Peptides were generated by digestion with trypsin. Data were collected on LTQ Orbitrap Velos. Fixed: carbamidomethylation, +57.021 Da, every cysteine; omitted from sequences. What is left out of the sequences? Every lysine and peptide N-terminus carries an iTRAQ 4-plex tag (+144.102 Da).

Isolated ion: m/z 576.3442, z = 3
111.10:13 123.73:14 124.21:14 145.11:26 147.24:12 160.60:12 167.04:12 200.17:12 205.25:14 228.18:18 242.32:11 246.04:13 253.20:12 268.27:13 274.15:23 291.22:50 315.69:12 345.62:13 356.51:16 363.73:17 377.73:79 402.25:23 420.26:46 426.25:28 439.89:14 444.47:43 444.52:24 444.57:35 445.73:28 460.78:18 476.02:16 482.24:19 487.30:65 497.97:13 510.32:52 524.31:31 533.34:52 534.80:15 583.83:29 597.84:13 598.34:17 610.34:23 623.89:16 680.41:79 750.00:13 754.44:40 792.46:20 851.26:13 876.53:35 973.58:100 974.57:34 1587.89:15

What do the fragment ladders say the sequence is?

For precursor m/z 576.3442 and charge 3+: neutral mass 1726.011 Da.

y ions: C-terminus first, starting mass water plus a proton (19.018):
y1 291.22: +272.20 = K(+144.10)
y2 420.26: +129.04 = E
y3 533.34: +113.08 = L/I
y4 680.41: +147.07 = F
y6 876.53: +196.12 = maybe P + V; order not shown
y7 973.58: +97.05 = P
Whole peptide (MH+) minus the last y ion: 753.44 = a gap of unknown composition

b ions: N-terminus first, starting mass one proton (1.007):
b1 274.15: +273.14 = E with the terminal +144.10
b3 482.24: +208.09 = maybe A + H; order not shown
b4 754.44: +272.20 = K(+144.10)

From these steps alone: E[gap 208.09]KP[gap 196.12]FLEK. Each L may be isoleucine.

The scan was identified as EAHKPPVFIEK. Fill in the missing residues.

The gap of 208.09 is AH, calculated 208.096.
The gap of 196.12 is PV, calculated 196.121.
Total: 1726.014 Da calculated, 1726.011 Da from the precursor.

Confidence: near certain, 99%
Annotated peaks: y1 = 291.22, y2 = 420.26, y3 = 533.34, y4 = 680.41, y6 = 876.53, y7 = 973.58, y7++ = 487.30, b1 = 274.15, b3 = 482.24, b4 = 754.44, b4++ = 377.73, b5++ = 426.25, b7++ = 524.31, b8++ = 597.84, y2-H2O = 402.25, b8++ iso1 = 598.34